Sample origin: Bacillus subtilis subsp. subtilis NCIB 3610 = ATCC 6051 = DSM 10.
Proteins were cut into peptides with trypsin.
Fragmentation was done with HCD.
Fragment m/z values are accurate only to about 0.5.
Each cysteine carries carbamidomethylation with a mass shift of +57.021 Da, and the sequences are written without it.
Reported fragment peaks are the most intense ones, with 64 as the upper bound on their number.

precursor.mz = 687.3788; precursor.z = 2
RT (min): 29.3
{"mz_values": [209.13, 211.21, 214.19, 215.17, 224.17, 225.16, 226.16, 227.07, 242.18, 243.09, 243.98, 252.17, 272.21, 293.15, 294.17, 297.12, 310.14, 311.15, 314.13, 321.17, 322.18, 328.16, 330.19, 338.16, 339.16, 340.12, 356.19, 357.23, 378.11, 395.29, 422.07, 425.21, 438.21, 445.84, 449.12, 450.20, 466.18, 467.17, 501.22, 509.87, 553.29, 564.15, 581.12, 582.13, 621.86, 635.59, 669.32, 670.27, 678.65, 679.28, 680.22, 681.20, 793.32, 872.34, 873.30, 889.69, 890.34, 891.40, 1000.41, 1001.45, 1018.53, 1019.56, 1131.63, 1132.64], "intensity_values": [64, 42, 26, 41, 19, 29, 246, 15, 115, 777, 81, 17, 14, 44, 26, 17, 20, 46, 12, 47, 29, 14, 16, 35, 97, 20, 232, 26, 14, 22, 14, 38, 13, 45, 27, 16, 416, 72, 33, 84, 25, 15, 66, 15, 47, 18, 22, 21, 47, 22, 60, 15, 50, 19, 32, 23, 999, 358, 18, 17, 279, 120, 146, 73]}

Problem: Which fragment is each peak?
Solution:
- 215.17: a2
- 225.16: b2-H2O
- 226.16: b2-NH3
- 243.09: b2
- 321.17: y2-NH3
- 339.16: b3-NH3
- 356.19: b3
- 357.23: b3 13C
- 395.29: y3
- 449.12: y4-NH3
- 466.18: y4
- 509.87: y9²⁺
- 553.29: a5
- 680.22: y6
- 681.20: y6 13C
- 873.30: y8-NH3
- 890.34: y8
- 891.40: y8 13C
- 1018.53: y9
- 1131.63: y10
- 1132.64: y10 13C

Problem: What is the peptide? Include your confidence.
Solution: NQIKPLVDAGYR
Reliability: firm, 99%

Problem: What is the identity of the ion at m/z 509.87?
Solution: Identity of m/z 509.87: y9²⁺ - the last 9 residues (KPLVDAGYR), charge 2+.

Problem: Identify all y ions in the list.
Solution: y3, y4, y6, y8, y9 and y10.